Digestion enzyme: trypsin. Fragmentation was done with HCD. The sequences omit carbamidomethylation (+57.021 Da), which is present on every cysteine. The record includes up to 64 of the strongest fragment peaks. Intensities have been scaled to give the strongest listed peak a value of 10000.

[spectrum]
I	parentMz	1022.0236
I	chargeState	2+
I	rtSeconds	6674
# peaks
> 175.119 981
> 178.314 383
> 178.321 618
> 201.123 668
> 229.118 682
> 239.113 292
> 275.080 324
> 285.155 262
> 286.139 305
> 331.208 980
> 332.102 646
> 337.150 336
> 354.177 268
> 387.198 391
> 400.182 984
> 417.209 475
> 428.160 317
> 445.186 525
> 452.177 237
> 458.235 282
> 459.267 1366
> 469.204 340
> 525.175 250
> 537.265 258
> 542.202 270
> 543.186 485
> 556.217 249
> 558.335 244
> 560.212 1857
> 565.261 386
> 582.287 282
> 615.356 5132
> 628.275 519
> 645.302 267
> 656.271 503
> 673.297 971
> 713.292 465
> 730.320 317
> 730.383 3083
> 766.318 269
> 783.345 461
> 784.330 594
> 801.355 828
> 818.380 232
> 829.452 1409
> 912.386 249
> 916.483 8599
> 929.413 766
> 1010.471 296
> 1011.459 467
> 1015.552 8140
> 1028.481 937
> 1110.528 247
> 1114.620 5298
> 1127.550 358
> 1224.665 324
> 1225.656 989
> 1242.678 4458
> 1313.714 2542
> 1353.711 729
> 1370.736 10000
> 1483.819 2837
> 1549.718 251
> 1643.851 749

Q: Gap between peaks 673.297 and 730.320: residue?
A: Measured gap 57.023 versus residue mass 57.021: a match to glycine (G).

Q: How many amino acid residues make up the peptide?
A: Residues: 20.

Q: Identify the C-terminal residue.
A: Residue: arginine (R).

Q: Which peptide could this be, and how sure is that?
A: DLGNCLGAQVVSVDGVQGVR
Est. probability: 99%

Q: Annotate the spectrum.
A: 175.119 y1, 331.208 y3, 459.267 y4, 558.335 y5, 615.356 y6, 730.383 y7, 829.452 y8, 916.483 y9, 1015.552 y10, 1114.620 y11, 1242.678 y12, 1313.714 y13, 1370.736 y14, 1483.819 y15, 1643.851 y16, 229.118 b2, 286.139 b3, 400.182 b4, 560.212 b5, 673.297 b6, 730.320 b7, 801.355 b8, 929.413 b9, 1028.481 b10, 1127.550 b11, 1224.665 y12-H2O, 1225.656 y12-NH3, 1353.711 y14-NH3, 542.202 b5-H2O, 543.186 b5-NH3, 656.271 b6-NH3, 713.292 b7-NH3, 783.345 b8-H2O, 784.330 b8-NH3, 912.386 b9-NH3, 1010.471 b10-H2O, 1011.459 b10-NH3, 1110.528 b11-NH3, 201.123 a2, 645.302 a6, 275.080 int(NC), 285.155 int(LGN), 332.102 int(GNC), 445.186 int(LGNC)

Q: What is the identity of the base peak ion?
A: The identity of the m/z 1370.736 peak is y14: the last 14 residues (GAQVVSVDGVQGVR), charge 1+.